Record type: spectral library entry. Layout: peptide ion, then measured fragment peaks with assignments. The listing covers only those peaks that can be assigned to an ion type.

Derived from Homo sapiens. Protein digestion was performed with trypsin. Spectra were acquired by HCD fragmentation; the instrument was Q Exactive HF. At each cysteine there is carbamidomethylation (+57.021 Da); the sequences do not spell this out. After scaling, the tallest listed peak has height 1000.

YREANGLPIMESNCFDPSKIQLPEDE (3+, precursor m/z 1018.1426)
148.06:40 y1
245.08:49 y2-H2O
263.09:92 y2
313.19:96 int(PSK)
342.13:225 int(PED)
355.24:35 int(IQL)
392.13:32 y3
455.22:33 int(LPED)
471.17:59 y4-H2O
489.18:1000 y4
554.33:109 int(PSKIQ)
602.27:143 y5
634.30:37 b5
667.42:240 int(PSKIQL)
691.32:50 b6
776.40:136 a7
804.40:507 b7
986.55:38 a9
1014.54:183 b9
1145.58:84 b10
1153.05:75 b20-H2O(2+)
1155.59:88 y10
1162.05:54 b20(2+)
1162.56:110 b20(2+)+i
1217.57:45 b21-NH3(2+)
1226.08:99 b21(2+)
1226.58:163 b21(2+)+i
1273.60:49 b22-H2O(2+)
1274.62:112 b11
1282.61:68 b22(2+)
1475.68:61 b13
1897.85:121 b16
Probability: 0.99

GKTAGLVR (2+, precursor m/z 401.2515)
129.07:44 int(AG)
145.10:39 int(TA-CO)
155.08:113 int(TA-H2O)
158.09:93 y1-NH3
169.10:94 b2-NH3
171.11:25 int(GL)
173.09:23 int(TA)
175.12:440 y1
186.12:440 b2
212.10:18 int(TAG-H2O)
230.12:24 int(TAG)
242.15:28 int(AGL)
257.16:85 y2-NH3
269.16:44 b3-H2O
274.19:27 y2
287.17:45 b3
343.20:29 int(TAGL)
387.27:31 y3
427.27:30 y4-NH3
444.29:248 y4
515.33:450 y5
598.37:181 y6-H2O
616.38:1000 y6
Probability: 0.99

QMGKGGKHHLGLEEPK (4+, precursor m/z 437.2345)
129.10:602 y1-H2O
130.09:106 y1-NH3
147.11:196 y1
226.16:209 y2-H2O
242.10:61 b2-H2O
244.17:1000 y2
355.20:185 y3-H2O
373.20:51 y3
432.73:85 precursor-H2O(4+)
432.98:107 precursor-NH3(4+)
433.23:103 precursor-NH3(4+)+i
472.24:120 b9-H2O(2+)
472.73:260 b9-NH3(2+)
484.25:78 y4-H2O
502.25:124 b5
529.28:57 b10-NH3(2+)
557.79:110 b11-NH3(2+)
614.33:204 b12-NH3(2+)
651.36:65 y12(2+)
670.34:78 b7-NH3
672.36:446 y6
678.35:107 b13-H2O(2+)
687.36:74 b7
743.37:56 b14-NH3(2+)
785.45:120 y7
Probability: 0.99